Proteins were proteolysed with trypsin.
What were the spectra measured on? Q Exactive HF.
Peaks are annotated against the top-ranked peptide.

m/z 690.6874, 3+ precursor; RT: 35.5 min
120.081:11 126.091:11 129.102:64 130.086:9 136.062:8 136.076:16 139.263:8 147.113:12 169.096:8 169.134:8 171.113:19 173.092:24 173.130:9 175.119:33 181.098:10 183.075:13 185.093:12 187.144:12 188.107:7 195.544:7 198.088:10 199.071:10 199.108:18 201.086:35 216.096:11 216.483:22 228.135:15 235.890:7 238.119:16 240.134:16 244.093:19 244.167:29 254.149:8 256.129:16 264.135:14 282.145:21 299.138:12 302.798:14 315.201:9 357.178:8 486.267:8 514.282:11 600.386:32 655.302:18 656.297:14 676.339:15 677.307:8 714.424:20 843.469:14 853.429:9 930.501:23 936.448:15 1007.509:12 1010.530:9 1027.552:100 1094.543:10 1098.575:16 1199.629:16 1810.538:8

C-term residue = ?
Arginine, symbol R.

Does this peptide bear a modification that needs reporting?
No, none to report.

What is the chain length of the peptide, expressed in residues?
19 residues.

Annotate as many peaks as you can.
ion	m/z
y1 +R	175.119
y5	600.386
y6 +N	714.424
y7 +E	843.469
y8 +S	930.501
y9 +P	1027.552
y9^2+	514.282
y10 +A	1098.575
y11 +T	1199.629
b2 +QS	216.096
y9-NH3	1010.530
b2-H2O	198.088
b2-NH3	199.071
b3-H2O	299.138
b6-H2O	655.302
b6-NH3	656.297
a2	188.107
internal-APS-H2O	238.119
internal-APS	256.129
internal-LNE	357.178

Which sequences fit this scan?
QSTLNEPTTAPSENPSLKR
Chance of being right: 99%
Runners-up: none in contention

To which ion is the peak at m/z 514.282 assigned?
At m/z 514.282: y9^2+, corresponding to the last 9 residues (PSENPSLKR), charge 2+.

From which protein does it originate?
Uncharacterized protein (AFUA_5G03310, Q4WEK3, Aspergillus fumigatus), residues 55 to 73 (other genes whose proteins hold it: 1).

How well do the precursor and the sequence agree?
The expected m/z is 690.6869, making the error +0.7 ppm.